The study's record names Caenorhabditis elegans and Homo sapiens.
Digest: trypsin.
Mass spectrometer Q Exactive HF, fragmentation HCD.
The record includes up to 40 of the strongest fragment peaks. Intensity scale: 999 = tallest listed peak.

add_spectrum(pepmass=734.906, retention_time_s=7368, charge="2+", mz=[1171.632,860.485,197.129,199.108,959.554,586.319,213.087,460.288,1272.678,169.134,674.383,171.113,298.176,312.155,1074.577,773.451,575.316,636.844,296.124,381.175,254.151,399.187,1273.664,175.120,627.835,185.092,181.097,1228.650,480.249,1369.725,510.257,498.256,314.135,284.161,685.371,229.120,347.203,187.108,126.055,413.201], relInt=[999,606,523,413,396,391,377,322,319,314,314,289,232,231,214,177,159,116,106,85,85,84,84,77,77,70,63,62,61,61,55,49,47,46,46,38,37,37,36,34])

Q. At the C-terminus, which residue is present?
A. R, that is, arginine.

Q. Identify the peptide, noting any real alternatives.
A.
1. VPTPDVSVVDLTAR [confident]

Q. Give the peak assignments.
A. y1 at 175.120, y3 at 347.203, y4 at 460.288, y5 at 575.316, y6 at 674.383, y7 at 773.451, y8 at 860.485, y9 at 959.554, y10 at 1074.577, y11 at 1171.632, y11^2+ at 586.319, y12 at 1272.678, y12^2+ at 636.844, y13 at 1369.725, y13^2+ at 685.371, b2 at 197.129, b3 at 298.176, b5 at 510.257, y12-18^2+ at 627.835, a2 at 169.134, internal PT-28 at 171.113, internal PT-18 at 181.097, internal PD-28 at 185.092, internal VS at 187.108, internal PT at 199.108, internal PD at 213.087, internal DL at 229.120, internal TPD-18 at 296.124, internal PDV at 312.155, internal TPD at 314.135, internal PDVS at 399.187, internal TPDV at 413.201, internal PDVSV at 498.256